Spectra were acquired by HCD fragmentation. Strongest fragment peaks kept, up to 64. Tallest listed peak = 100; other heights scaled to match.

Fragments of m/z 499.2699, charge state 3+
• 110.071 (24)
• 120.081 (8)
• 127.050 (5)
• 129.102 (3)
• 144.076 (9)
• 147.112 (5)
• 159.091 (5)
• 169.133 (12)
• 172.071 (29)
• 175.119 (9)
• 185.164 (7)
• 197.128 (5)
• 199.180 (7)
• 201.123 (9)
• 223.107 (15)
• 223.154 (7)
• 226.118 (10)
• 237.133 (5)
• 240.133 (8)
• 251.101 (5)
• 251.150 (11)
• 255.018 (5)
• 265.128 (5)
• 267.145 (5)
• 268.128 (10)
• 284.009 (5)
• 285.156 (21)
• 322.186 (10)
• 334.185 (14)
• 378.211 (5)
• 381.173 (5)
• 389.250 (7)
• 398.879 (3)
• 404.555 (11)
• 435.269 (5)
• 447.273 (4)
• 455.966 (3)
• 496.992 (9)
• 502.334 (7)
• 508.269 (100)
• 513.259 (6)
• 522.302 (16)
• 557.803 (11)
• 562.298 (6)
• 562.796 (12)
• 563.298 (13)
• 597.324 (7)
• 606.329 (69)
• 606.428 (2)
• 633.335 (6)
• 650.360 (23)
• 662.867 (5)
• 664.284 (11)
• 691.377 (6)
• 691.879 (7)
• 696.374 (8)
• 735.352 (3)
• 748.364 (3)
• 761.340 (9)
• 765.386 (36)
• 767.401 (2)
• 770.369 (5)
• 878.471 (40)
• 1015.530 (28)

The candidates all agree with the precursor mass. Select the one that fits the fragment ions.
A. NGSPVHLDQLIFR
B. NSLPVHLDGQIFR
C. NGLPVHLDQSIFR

C
Ion matches (b and y): 6 for A, 4 for B and 15 for C.

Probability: 0.99
Labelled peaks: 508.269 y8++, 606.329 y10++, 878.471 y7, 765.386 y6, 172.071 b2, 1015.530 y8, 110.071 imm H, 650.360 y5, 285.156 b3, 522.302 y4, 334.185 internal-PVH, 169.133 internal-PV-CO, 251.150 internal-HL, 557.803 y9++, 404.555 y10+++, 268.128 b3-NH3, 322.186 y2, 175.119 y1, 201.123 internal-SI, 144.076 a2, 120.081 imm F, 597.324 y10-H2O++, 691.879 y12++ M+1, 223.154 internal-HL-CO, 633.335 y5-NH3, 562.298 internal-PVHLD, 691.377 y12++, 237.133 internal-VH, 435.269 y3, 267.145 b3-H2O, 662.867 y11++, 197.128 internal-PV, 447.273 internal-LPVH, 748.364 y6-NH3